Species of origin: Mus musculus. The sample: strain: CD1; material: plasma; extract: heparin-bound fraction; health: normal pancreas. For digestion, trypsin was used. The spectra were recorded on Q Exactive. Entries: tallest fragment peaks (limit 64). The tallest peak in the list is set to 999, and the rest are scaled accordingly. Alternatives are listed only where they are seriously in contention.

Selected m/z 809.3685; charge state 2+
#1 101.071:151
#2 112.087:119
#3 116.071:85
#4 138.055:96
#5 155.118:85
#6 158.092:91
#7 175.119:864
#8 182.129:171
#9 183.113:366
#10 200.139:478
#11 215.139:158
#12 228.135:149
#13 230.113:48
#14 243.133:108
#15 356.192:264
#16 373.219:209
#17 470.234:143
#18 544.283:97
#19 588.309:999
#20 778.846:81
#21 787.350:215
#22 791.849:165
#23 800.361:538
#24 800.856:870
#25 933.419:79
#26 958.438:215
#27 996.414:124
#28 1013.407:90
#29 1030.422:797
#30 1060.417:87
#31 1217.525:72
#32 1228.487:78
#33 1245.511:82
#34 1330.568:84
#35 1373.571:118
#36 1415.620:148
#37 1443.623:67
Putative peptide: no confident match
Observed mass: 1616.722 Da